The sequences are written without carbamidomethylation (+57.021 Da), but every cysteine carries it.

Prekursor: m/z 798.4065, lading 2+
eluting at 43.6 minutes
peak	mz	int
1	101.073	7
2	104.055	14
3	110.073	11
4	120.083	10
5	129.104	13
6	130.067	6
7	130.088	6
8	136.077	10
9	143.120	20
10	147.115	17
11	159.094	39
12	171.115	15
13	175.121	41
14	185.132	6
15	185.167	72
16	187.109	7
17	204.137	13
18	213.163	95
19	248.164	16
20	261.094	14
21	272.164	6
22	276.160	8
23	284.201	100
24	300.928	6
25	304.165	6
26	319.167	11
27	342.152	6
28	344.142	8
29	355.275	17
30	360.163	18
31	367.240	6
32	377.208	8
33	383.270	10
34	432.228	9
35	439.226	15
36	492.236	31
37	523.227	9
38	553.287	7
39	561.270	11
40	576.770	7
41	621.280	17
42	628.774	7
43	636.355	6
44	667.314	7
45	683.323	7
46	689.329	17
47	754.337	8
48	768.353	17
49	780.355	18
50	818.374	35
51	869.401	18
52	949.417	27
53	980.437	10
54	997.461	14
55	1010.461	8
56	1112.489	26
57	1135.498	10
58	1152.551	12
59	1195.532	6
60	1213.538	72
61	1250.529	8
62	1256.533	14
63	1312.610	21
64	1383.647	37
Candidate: VLAVTDQTFEN(deam)ETK
Chance of being right: 99%
Modified residues: deamidation on N11
Calculated monoisotopic mass: 1594.7726 Da
Error: +16.2 ppm
Explained intensity: 60%
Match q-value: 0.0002
Precursor neutral mass: 1594.798 Da
Residues whose order the peaks leave open: V1-L2
Ion assignments: 284.201 b3; 213.163 b2; 1213.538 y10; 185.167 a2; 1383.647 y12; 492.236 y4; 1112.489 y9; 1312.610 y11; 143.120 internal AV-CO; 869.401 y7; 621.280 y5; 147.115 y1; 355.275 a4; 768.353 y6; 248.164 y2; 171.115 internal AV; 997.461 y8; 129.104 y1-H2O; 980.437 y8-NH3; 383.270 b4; 120.083 imm F; 377.208 y3; 101.073 imm Q; 683.323 y12-H2O²⁺; 130.088 y1-NH3; 272.164 internal AVT; 1195.532 y10-H2O; 185.132 internal LA

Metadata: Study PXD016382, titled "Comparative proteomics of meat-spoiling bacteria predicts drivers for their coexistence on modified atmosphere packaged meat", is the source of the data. The peptides come from proteins digested with trypsin. Data were collected with HCD fragmentation on Q Exactive HF-X.